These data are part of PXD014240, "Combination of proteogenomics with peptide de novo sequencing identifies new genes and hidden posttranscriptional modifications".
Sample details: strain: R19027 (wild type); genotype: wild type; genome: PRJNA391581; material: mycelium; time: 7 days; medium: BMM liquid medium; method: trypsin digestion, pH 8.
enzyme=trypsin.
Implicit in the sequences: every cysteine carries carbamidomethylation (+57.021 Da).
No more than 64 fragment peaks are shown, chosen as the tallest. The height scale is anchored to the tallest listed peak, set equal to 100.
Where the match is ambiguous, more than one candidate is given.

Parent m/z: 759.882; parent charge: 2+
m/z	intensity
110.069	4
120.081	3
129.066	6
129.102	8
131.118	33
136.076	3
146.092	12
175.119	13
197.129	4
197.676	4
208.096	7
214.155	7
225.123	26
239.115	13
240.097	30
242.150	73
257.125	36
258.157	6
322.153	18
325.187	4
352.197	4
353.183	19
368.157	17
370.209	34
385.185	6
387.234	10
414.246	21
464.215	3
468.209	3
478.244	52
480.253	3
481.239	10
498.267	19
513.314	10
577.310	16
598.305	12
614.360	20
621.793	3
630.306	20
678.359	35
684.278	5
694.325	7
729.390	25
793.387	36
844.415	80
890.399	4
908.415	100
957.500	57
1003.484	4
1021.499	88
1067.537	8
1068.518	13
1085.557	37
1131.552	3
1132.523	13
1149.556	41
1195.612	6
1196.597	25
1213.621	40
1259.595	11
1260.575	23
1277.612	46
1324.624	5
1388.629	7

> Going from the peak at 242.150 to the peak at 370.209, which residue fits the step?
The spacing comes out at 128.059. That corresponds to glutamine (Q), residue mass 128.059.

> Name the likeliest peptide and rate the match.
1) LQQQIDDTVGVM[Oxidation]R (prob. 99%)

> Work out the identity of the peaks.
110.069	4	?
120.081	3	?
129.066	6	?
129.102	8	?
131.118	33	?
136.076	3	?
146.092	12	?
175.119	13	y1
197.129	4	?
197.676	4	?
208.096	7	?
214.155	7	a2
225.123	26	b2-NH3
239.115	13	?
240.097	30	?
242.150	73	b2
257.125	36	internal QQ
258.157	6	y2-CH4SO
322.153	18	y2
325.187	4	?
352.197	4	b3-H2O
353.183	19	b3-NH3
368.157	17	?
370.209	34	b3
385.185	6	internal QQQ
387.234	10	?
414.246	21	y4-CH4SO
464.215	3	?
468.209	3	?
478.244	52	y4
480.253	3	b4-H2O
481.239	10	b4-NH3
498.267	19	b4
513.314	10	y5-CH4SO
577.310	16	y5
598.305	12	?
614.360	20	y6-CH4SO
621.793	3	?
630.306	20	y11-H2O++
678.359	35	y6
684.278	5	?
694.325	7	?
729.390	25	y7-CH4SO
793.387	36	y7
844.415	80	y8-CH4SO
890.399	4	y8-H2O
908.415	100	y8
957.500	57	y9-CH4SO
1003.484	4	y9-H2O
1021.499	88	y9
1067.537	8	?
1068.518	13	?
1085.557	37	y10-CH4SO
1131.552	3	y10-H2O
1132.523	13	y10-NH3
1149.556	41	y10
1195.612	6	?
1196.597	25	?
1213.621	40	y11-CH4SO
1259.595	11	y11-H2O
1260.575	23	?
1277.612	46	y11
1324.624	5	?
1388.629	7	?